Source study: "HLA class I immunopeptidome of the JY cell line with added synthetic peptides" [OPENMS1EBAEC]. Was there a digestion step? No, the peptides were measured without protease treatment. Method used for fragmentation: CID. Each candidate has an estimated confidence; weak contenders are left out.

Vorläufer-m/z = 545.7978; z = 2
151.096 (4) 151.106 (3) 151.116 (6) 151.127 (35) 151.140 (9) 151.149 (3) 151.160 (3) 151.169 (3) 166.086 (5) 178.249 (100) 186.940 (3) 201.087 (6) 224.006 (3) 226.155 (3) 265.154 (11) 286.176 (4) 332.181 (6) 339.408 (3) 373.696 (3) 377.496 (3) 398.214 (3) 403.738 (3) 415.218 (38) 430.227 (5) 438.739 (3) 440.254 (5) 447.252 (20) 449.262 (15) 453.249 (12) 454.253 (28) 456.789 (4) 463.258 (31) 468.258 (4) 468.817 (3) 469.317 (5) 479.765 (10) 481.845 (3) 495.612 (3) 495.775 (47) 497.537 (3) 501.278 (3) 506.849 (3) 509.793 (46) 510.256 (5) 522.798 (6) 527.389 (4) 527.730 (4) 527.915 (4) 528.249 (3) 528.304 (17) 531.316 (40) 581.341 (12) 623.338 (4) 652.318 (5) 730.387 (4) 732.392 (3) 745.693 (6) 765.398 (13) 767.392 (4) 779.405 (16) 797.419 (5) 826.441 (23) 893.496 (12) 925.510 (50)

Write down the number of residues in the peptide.
10 residues in total.

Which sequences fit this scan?
* KPNQISGTVF (prob. 0.98)

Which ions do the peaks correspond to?
y1	166.09
b2	226.16
y2	265.15
internal-PNQI	453.25
b9-H2O++	454.25
b9++	463.26
b4	468.26
y5	510.26
b5	581.34
y6	623.34
b8	826.44
b9	925.51